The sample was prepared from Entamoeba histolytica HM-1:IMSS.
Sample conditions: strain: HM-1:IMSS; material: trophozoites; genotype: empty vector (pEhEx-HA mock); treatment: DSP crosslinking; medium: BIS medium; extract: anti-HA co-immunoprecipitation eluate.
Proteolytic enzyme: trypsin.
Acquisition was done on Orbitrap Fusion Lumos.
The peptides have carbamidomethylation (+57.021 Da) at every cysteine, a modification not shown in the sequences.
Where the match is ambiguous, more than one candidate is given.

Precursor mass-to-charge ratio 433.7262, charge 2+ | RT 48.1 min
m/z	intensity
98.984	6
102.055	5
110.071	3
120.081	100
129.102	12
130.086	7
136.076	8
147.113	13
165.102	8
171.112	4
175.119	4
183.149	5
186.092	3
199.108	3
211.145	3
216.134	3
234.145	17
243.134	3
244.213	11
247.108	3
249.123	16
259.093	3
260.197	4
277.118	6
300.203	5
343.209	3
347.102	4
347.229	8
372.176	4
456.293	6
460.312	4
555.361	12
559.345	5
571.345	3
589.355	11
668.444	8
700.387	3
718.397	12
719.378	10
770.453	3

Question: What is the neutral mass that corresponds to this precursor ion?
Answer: 865.438 Da, where the mass equals 2 times (m/z − 1.00728).

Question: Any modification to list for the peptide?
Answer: None.

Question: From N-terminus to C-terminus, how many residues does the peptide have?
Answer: It has 7 residues.

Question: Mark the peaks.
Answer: y1 = 147.11; y2 = 260.20; y5 = 559.35; y6 = 719.38; y1-H2O = 129.10; y1-NH3 = 130.09; int. CEG = 347.10; immonium E = 102.06; immonium F = 120.08

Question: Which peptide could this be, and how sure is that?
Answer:
1) FCEGILK (95%)
Probable second peptide in the scan: FEELLSK (2+), giving y2 = 234.15; b2 = 277.12; y3 = 347.23; y4 = 460.31; y5 = 589.36; y6 = 718.40